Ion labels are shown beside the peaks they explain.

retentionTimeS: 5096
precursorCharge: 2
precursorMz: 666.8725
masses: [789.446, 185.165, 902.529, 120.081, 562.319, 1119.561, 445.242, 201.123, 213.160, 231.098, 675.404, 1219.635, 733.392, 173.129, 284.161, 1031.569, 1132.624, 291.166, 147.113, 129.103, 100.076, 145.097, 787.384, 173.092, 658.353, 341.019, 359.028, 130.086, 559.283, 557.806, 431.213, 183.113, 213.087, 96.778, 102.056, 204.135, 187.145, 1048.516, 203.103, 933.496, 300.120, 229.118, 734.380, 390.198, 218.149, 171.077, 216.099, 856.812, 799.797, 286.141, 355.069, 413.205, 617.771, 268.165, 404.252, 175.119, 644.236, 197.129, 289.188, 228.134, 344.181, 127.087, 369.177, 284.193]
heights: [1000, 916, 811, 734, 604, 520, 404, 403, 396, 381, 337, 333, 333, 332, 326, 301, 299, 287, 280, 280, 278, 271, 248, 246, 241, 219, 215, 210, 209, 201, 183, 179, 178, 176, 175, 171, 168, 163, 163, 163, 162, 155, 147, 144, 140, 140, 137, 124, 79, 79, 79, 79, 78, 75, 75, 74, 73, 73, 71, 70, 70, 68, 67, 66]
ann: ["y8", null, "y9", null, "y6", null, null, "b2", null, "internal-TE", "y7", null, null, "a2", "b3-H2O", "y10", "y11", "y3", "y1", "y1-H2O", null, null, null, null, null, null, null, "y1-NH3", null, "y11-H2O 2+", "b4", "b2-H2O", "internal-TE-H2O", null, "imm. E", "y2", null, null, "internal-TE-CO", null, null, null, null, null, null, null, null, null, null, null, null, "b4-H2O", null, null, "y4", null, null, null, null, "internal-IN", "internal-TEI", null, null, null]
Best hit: ISTEINLGTLSGK
Certainty: confident
Modifications: none; Mass error: +0.6 ppm; Intensity explained: 47%; Backbone bonds with an ion: 10 of 12; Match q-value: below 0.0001; Protein: Outer membrane protease OmpP (ompP, P34210); Location: 32-44
Apparently also in the isolation window: IGDGDQFSSGFVEVNPNSK (3+, m/z 666.31): b3 286.141, y4 445.242, y5 559.283, y6 658.353

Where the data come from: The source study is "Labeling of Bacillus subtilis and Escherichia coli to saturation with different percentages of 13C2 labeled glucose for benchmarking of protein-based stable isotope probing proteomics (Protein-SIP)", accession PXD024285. Organisms in this study: Escherichia coli and Bacillus subtilis subsp. subtilis 6051-HGW. Cell pellets lysed in SDS/DTT buffer at 95 °C, FASP tryptic digestion; 400-800 ng peptides on C18 precolumn and 50 cm PepMap C18 column, 140 min gradient, Q Exactive Plus, MS1 resolution 70,000, data-dependent MS/MS. Recorded for this sample: strain: K12; material: cells; medium: M9 minimal medium with glucose; treatment: glucose-2-13C labeling; dose: 0% 13C2 glucose (natural abundance). Digestion protease: trypsin. Note that the data were acquired on Q Exactive Plus with HCD fragmentation.